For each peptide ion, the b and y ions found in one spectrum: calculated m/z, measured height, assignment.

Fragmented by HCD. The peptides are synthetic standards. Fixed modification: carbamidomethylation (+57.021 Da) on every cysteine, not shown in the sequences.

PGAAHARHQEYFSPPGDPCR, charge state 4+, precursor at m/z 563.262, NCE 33
155.0815: 0.05 b2
175.1190: 0.07 y1
216.6048: 0.05 y3^2+
226.1186: 0.07 b3
297.1557: 0.05 b4
335.1496: 0.01 y2
351.1554: 0.24 y6^2+
352.5092: 0.10 b10^3+
399.6818: 0.54 y7^2+
406.8636: 0.10 b11^3+
432.2024: 1.00 y3
434.2146: 0.08 b5
455.8864: 0.01 b12^3+
463.7388: 0.13 b9^2+
484.8971: 0.06 b13^3+
505.2518: 0.01 b6
517.2480: 0.05 b14^3+
528.2601: 0.61 b10^2+
547.2293: 0.03 y4
604.2508: 0.21 y5
609.7917: 0.56 b11^2+
661.3528: 0.04 b7
683.3260: 0.30 b12^2+
701.3035: 0.97 y6
718.3292: 0.48 y19^3+
726.8420: 0.40 b13^2+
798.3563: 0.17 y7
885.3883: 0.04 y8
926.4703: 0.01 b9
1055.5129: 0.03 b10

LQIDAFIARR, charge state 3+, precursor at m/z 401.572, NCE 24
175.1190: 0.03 y1
242.1499: 0.14 b2
258.1743: 0.01 y4^2+
331.7085: 0.01 y5^2+
355.2340: 0.01 b3
367.2270: 0.25 y6^2+
402.2572: 0.01 y3
424.7405: 0.18 y7^2+
481.2825: 1.00 y8^2+
515.3412: 0.01 y4
545.3118: 0.43 y9^2+
662.4097: 0.01 y5
733.4468: 0.01 y6
848.4737: 0.01 y7

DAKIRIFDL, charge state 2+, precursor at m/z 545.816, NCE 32
132.1019: 0.15 y1
187.0713: 0.09 b2
247.1288: 0.19 y2
292.6794: 0.06 b5^2+
315.1663: 0.05 b3
349.2214: 0.04 b6^2+
394.1973: 0.03 y3
422.7556: 0.22 b7^2+
428.2504: 0.10 b4
452.7844: 0.48 y7^2+
480.2691: 0.43 b8^2+
488.3029: 0.39 y8^2+
584.3515: 0.13 b5
663.3824: 0.49 y5
697.4355: 0.10 b6
776.4665: 1.00 y6
844.5040: 0.19 b7
904.5615: 0.33 y7
959.5309: 0.18 b8
975.5986: 0.02 y8

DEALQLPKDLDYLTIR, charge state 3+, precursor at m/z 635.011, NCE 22
175.1190: 0.02 y1
245.0768: 0.48 b2
251.6710: 0.02 y4^2+
288.2030: 0.02 y2
316.1139: 0.42 b3
333.2027: 0.05 y5^2+
389.2507: 0.18 y3
390.7162: 0.03 y6^2+
429.1980: 0.18 b4
502.3347: 0.15 y4
505.7613: 0.03 b9^2+
557.2566: 0.07 b5
562.3033: 0.03 b10^2+
568.8192: 0.03 y9^2+
617.3455: 0.46 y10^2+
619.8168: 0.08 b11^2+
665.3981: 0.15 y5
670.3406: 0.11 b6
673.8876: 0.34 y11^2+
701.3484: 0.08 b12^2+
737.9169: 0.63 y12^2+
757.8905: 0.04 b13^2+
780.4250: 0.12 y6
794.4589: 0.53 y13^2+
808.4143: 0.02 b14^2+
829.9774: 1.00 y14^2+
1010.5153: 0.04 b9
1233.6837: 0.02 y10
1238.6263: 0.03 b11
1401.6897: 0.02 b12

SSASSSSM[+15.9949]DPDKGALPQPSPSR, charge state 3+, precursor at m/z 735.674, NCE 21
175.0713: 0.05 b2
333.1405: 0.08 b4
384.7036: 1.00 y7^2+
420.1725: 0.05 b5
441.2456: 0.13 y8^2+
543.2885: 0.33 y5
662.7697: 0.13 b14^2+
675.3622: 0.06 y13^2+
719.3118: 0.34 b15^2+
768.3999: 0.63 y7
806.3934: 0.08 y15^2+
831.8674: 0.11 b17^2+
849.9094: 0.16 y16^2+
893.4254: 0.19 y17^2+
936.9415: 0.24 y18^2+
980.4575: 0.22 y19^2+
1015.9760: 0.22 y20^2+
1324.5321: 0.09 b14
1437.6162: 0.20 b15

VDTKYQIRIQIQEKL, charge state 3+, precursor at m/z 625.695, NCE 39
132.1019: 0.32 y1
215.1026: 1.00 b2
260.1969: 0.91 y2
316.1503: 0.14 b3
368.1872: 0.19 b6^2+
389.2395: 0.15 y3
502.7798: 0.13 b8^2+
514.3166: 0.07 y8^2+
517.2980: 0.11 y4
570.8586: 0.04 y9^2+
607.3086: 0.14 b5
623.3511: 0.31 b10^2+
630.3821: 0.08 y5
634.8879: 0.12 y10^2+
716.4196: 0.22 y11^2+
758.4407: 0.07 y6
780.4670: 0.06 y12^2+
830.9908: 0.05 y13^2+
1004.5524: 0.07 b8
1027.6259: 0.14 y8
1140.7100: 0.06 y9
1245.6949: 0.12 b10
1268.7686: 0.11 y10
1431.8318: 0.09 y11

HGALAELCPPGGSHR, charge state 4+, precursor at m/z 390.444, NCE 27
175.1190: 0.14 y1
195.0876: 0.06 b2
236.4576: 0.03 y7^3+
266.1248: 0.10 b3
289.8012: 0.02 y8^3+
290.1479: 0.01 b6^2+
305.6564: 0.55 y6^2+
312.1779: 0.02 y2
346.6899: 0.01 b7^2+
354.1828: 1.00 y7^2+
379.2088: 0.26 b4
399.2099: 0.01 y3
434.1982: 0.09 y8^2+
450.2459: 0.31 b5
456.2314: 0.05 y4
513.2528: 0.24 y5
579.2885: 0.55 b6
610.3056: 0.69 y6
692.3726: 0.18 b7
707.3583: 0.18 y7

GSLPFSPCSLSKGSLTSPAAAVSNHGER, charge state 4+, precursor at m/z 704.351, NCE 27
145.0608: 0.03 b2
175.1190: 0.04 y1
258.1448: 0.05 b3
304.1616: 0.01 y2
350.1621: 0.03 y6^2+
355.1976: 0.03 b4
361.1830: 0.04 y3
399.6963: 0.04 y7^2+
435.2148: 0.03 y8^2+
470.7334: 0.04 y9^2+
498.2419: 0.03 y4
502.2660: 0.01 b5
554.7783: 0.22 y11^2+
589.2980: 0.01 b6
590.3027: 0.01 y18^3+
598.2944: 0.08 y12^2+
612.2849: 0.05 y5
631.3159: 0.04 b12^2+
648.8182: 0.08 y13^2+
657.0081: 0.01 y20^3+
686.3508: 0.04 b7
699.3169: 0.20 y6
705.3602: 0.43 y14^2+
742.7026: 0.42 y22^3+
748.8762: 0.02 y15^2+
771.7133: 0.43 y23^3+
777.3870: 0.09 y16^2+
798.3853: 0.09 y7
810.4085: 0.03 b16^2+
820.7360: 0.18 y24^3+
841.4344: 0.05 y17^2+
853.0870: 1.00 y25^3+
869.4224: 0.09 y8
884.9504: 0.03 y18^2+
940.4595: 0.06 y9
941.4925: 0.03 y19^2+
973.4880: 0.02 b20^2+
1011.4966: 0.03 y10
1108.5494: 0.08 y11
1113.5502: 0.08 y22^2+
1157.0663: 0.04 y23^2+
1195.5814: 0.02 y12

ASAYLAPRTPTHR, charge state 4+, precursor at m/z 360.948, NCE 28
156.5926: 0.01 y2^2+
159.0764: 0.12 b2
175.1190: 0.12 y1
207.1164: 0.20 y3^2+
230.1135: 0.01 b3
255.6428: 0.01 y4^2+
288.8315: 0.01 y7^3+
312.1779: 0.02 y2
312.5105: 0.01 y8^3+
350.2052: 0.01 y9^3+
384.2172: 0.01 y6^2+
393.1768: 0.01 b4
404.5596: 0.01 y10^3+
413.2256: 0.01 y3
432.7436: 0.37 y7^2+
466.2534: 0.01 b9^2+
468.2621: 0.69 y8^2+
506.2609: 0.01 b5
510.2783: 0.03 y4
524.8041: 1.00 y9^2+
606.3358: 0.48 y10^2+
611.3260: 0.03 y5
641.8544: 0.05 y11^2+
830.4519: 0.01 b8

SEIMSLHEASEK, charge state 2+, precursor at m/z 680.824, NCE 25
147.1128: 0.08 y1
217.0819: 0.70 b2
276.1554: 0.04 y2
330.1660: 0.73 b3
363.1874: 0.12 y3
434.2245: 0.22 y4
450.7247: 0.05 y8^2+
461.2065: 0.13 b4
516.2449: 0.35 y9^2+
548.2385: 0.07 b5
563.2672: 0.19 y5
572.7870: 1.00 y10^2+
637.3083: 0.15 y11^2+
661.3225: 0.04 b6
700.3260: 0.51 y6
798.3815: 0.06 b7
813.4101: 0.23 y7
900.4421: 0.85 y8
927.4241: 0.06 b8
998.4612: 0.06 b9
1031.4827: 0.89 y9
1144.5667: 0.29 y10
1214.5358: 0.07 b11

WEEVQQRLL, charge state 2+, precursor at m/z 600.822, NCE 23
132.1019: 0.04 y1
245.1860: 0.06 y2
316.1292: 0.53 b2
401.2871: 0.14 y3
445.1718: 0.24 b3
478.7329: 0.19 b7^2+
529.3456: 0.25 y4
535.2749: 0.31 b8^2+
544.2402: 0.11 b4
657.4042: 0.47 y5
756.4727: 0.37 y6
885.5153: 1.00 y7
956.4584: 0.08 b7
1014.5579: 0.28 y8
1069.5425: 0.07 b8